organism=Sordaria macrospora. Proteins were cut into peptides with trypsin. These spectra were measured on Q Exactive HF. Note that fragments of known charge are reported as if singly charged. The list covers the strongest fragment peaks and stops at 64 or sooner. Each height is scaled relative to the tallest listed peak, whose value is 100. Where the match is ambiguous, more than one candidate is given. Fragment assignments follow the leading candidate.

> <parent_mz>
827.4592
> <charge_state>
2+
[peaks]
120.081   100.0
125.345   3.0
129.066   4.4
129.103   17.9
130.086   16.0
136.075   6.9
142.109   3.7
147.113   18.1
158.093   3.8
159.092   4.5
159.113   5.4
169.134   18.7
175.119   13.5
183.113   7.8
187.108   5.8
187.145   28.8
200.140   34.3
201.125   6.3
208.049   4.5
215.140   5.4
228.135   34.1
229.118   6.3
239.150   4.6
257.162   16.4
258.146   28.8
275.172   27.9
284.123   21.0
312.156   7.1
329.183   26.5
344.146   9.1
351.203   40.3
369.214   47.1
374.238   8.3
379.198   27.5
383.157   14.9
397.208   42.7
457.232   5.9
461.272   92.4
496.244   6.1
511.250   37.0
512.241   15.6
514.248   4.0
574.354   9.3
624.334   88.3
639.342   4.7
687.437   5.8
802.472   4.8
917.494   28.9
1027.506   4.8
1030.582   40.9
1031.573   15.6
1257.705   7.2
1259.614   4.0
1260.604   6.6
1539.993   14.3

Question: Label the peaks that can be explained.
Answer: 129.103 [y1-H2O], 130.086 [y1-NH3], 147.113 [y1], 159.113 [SV-CO internal], 183.113 [IS-H2O internal], 187.108 [SV internal], 187.145 [TI-CO internal], 200.140 [IN-CO internal], 201.125 [IS internal], 215.140 [TI internal], 228.135 [IN internal], 229.118 [LD internal], 257.162 [y2-H2O], 258.146 [y2-NH3], 275.172 [y2], 284.123 [b3], 329.183 [TIN internal], 344.146 [LDD internal], 369.214 [a4], 374.238 [y3], 379.198 [b4-H2O], 397.208 [b4], 457.232 [ILDD internal], 461.272 [y4], 511.250 [b5], 574.354 [y5], 624.334 [b6], 687.437 [y6], 802.472 [y7], 917.494 [y8], 1030.582 [y9], 1257.705 [y11]

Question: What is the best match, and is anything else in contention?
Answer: [Gln->pyro-Glu]-QATINILDDLISVQK
P(correct): 0.99

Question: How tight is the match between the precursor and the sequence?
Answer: The calculated m/z comes out at 827.4565, for an error of +3.2 ppm.

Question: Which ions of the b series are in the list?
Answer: b3, b4, b5 and b6.

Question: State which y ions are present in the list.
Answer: y1, y2, y3, y4, y5, y6, y7, y8, y9 and y11.

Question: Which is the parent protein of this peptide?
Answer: TATA-binding protein interacting (TIP20) domain-containing protein (SMACR_07972, A0A8S8ZMD9), residues 543 to 557.